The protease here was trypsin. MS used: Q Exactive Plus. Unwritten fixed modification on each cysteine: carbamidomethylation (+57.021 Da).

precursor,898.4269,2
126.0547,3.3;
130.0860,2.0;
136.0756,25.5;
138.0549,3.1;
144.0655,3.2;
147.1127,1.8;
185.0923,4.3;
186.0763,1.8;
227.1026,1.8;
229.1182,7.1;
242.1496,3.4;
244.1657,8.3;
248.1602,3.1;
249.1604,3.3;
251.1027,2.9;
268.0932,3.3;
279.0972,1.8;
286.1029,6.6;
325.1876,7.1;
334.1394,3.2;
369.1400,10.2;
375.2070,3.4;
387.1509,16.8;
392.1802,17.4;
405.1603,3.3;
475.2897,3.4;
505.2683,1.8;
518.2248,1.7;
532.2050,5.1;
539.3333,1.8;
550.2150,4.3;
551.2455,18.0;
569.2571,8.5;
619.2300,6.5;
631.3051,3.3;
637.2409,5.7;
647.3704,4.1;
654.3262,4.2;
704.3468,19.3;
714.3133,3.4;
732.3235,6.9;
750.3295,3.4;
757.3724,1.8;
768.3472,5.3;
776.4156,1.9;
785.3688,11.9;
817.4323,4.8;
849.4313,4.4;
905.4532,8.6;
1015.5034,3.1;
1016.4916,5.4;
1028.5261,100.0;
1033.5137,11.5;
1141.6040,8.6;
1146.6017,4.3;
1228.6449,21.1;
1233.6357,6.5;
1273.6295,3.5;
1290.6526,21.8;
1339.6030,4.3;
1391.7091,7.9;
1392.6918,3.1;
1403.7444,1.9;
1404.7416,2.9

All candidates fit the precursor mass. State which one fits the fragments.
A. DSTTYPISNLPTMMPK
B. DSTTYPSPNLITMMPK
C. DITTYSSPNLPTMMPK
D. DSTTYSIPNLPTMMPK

Candidate D: DSTTYSIPNLPTMMPK. Looking at matched b and y ions, we get 8 for A, 6 for B, 8 for C and 11 for D.

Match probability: 90%
Peaks accounted for: 147.11 -> y1+ | 244.17 -> y2+ | 375.21 -> y3+ | 704.35 -> y6+ | 817.43 -> y7+ | 1028.53 -> y9+ | 1141.60 -> y10+ | 1228.64 -> y11+ | 1391.71 -> y12+ | 405.16 -> b4+ | 768.35 -> b7+ | 130.09 -> y1-NH3+ | 286.10 -> b3-H2O+ | 387.15 -> b4-H2O+ | 550.22 -> b5-H2O+ | 637.24 -> b6-H2O+ | 750.33 -> b7-H2O+ | 251.10 -> internal-YS | 325.19 -> internal-IPN | 654.33 -> internal-PNLPTM | 136.08 -> imm(Y)